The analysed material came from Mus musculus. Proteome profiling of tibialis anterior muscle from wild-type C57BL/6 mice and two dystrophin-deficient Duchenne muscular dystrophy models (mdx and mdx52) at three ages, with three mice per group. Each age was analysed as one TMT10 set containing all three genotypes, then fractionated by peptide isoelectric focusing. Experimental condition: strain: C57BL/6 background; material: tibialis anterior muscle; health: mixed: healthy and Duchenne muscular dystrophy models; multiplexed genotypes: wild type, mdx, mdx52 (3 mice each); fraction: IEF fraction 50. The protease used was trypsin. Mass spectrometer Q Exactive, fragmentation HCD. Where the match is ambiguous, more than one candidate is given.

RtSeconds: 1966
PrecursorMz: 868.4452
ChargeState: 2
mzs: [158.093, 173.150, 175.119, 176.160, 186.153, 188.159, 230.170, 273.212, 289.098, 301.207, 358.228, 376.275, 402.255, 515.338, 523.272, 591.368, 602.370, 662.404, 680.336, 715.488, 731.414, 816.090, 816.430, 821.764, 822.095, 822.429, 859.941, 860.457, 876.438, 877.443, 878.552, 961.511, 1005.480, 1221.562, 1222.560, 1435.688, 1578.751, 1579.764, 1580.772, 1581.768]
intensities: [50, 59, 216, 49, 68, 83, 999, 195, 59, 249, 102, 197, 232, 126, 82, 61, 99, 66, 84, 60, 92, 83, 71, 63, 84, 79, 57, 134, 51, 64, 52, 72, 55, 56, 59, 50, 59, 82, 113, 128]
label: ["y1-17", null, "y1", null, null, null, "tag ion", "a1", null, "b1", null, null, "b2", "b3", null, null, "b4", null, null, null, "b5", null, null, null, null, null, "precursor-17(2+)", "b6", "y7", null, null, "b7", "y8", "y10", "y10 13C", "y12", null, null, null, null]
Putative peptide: (tmt)-ATLSEETC(cam)QQLAR (99%)
Modifications: a TMT 6/10/11-plex tag on the N-terminus and carbamidomethylation on C8
Molecular formula: C68[13C]4H123N20[15N]O26S
Calculated mass: 1734.8773 Da
Explained intensity: 60%
Backbone bonds with an ion: 8 of 12
Protein: 3',5'-cyclic-AMP phosphodiesterase 4A (Pde4a, O89084)
Protein positions: 215-227
Measured neutral mass: 1734.876 Da